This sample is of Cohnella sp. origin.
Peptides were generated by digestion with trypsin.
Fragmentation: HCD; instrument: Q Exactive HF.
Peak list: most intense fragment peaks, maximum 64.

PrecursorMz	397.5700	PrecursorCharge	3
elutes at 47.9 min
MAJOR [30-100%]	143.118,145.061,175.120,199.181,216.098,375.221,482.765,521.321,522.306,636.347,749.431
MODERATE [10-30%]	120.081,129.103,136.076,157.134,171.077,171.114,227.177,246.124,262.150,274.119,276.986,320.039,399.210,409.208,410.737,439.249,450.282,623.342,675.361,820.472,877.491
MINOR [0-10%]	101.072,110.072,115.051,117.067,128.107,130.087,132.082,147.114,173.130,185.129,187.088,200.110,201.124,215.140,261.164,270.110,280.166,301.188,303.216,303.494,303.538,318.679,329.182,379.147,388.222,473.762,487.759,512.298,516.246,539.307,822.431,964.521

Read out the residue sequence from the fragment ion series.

Precursor: m/z 397.5700; charge: 3+; neutral mass: 1189.688 Da.

y ladder (C-terminus first), start = water + proton (19.018):
y1 175.120: +156.102 = R
y2 303.216: +128.096 = K
y3 450.282: +147.066 = F
y4 521.321: +71.039 = A
y5 636.347: +115.026 = D
y6 749.431: +113.084 = L/I
y7 820.472: +71.041 = A
y8 877.491: +57.019 = G
y9 964.521: +87.030 = S
From the last y ion to the intact peptide (MH+): 226.17 = possibly L/I + L/I

Combined: [226.17 Da]SGALDAFKR. These steps give only the mass of each gap. Leu and Ile weigh the same, so both are written L.

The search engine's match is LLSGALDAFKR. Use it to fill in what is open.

The gap of 226.17 is LL, calculated 226.168.
Peptide mass: 1189.682 Da (calculated).

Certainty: near certain, 99%
Peak assignments:
m/z 175.120: y1
m/z 303.216: y2
m/z 450.282: y3
m/z 521.321: y4
m/z 261.164: y4^2
m/z 636.347: y5
m/z 318.679: y5^2
m/z 749.431: y6
m/z 375.221: y6^2
m/z 820.472: y7
m/z 410.737: y7^2
m/z 877.491: y8
m/z 439.249: y8^2
m/z 964.521: y9
m/z 482.765: y9^2
m/z 539.307: y10^2
m/z 227.177: b2
m/z 473.762: y9-H2O^2
m/z 199.181: a2
m/z 117.067: internal-SG-CO
m/z 145.061: internal-SG
m/z 157.134: internal-AL-CO
m/z 173.130: internal-LS-CO
m/z 185.129: internal-AL
m/z 201.124: internal-LS
m/z 216.098: internal-SGA
m/z 329.182: internal-LSGA
m/z 120.081: immonium F